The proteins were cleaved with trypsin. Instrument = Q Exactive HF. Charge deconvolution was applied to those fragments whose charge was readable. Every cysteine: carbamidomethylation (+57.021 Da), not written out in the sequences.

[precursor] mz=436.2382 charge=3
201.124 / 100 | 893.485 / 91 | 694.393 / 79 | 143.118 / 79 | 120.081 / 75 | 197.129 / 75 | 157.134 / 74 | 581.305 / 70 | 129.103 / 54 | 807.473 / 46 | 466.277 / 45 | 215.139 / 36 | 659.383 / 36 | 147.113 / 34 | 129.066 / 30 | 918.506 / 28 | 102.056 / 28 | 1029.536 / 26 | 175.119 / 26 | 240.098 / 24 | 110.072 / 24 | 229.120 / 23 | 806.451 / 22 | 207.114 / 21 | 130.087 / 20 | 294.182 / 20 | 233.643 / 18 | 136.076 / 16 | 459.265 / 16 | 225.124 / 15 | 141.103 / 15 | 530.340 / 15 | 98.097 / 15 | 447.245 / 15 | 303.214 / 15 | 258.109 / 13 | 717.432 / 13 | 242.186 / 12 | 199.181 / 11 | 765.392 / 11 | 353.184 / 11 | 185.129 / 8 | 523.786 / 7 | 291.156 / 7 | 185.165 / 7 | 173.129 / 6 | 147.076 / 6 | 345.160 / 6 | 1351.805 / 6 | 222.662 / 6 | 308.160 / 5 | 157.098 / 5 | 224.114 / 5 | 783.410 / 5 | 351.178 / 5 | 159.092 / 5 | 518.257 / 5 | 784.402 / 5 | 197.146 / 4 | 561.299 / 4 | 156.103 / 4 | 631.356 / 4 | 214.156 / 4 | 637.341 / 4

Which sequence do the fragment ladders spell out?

The precursor is at m/z 436.2382, its charge is 3+, and its neutral mass is 1305.693 Da.

Reading the y ions from the C-terminus, with water plus a proton (19.018) as the start:
y1 175.119: +156.101 = R
y2 303.214: +128.095 = K
y3 466.277: +163.063 = Y
y4 581.305: +115.028 = D
y5 694.393: +113.088 = L/I
y6 807.473: +113.080 = L/I
Subtracting the last y ion from MH+: 499.23 = a gap of unknown composition

What the steps support is [499.23 Da]LLDYKR; they leave the rest open. L = Leu or Ile.

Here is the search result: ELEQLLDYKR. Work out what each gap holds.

Gap 499.23 -> ELEQ (499.228)
Calculated mass 1305.693 Da; observed 1305.693 Da.

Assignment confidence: firm, 99%
Peaks accounted for: y1 at 175.12; y2 at 303.21; y3 at 466.28; y3++ at 233.64; y4 at 581.31; y4++ at 291.16; y5 at 694.39; y6 at 807.47; y7-NH3 at 918.51; y7-H2O++ at 459.27; y8-H2O++ at 523.79; b2-H2O at 225.12; a1 at 102.06; a2 at 215.14; imm Y at 136.08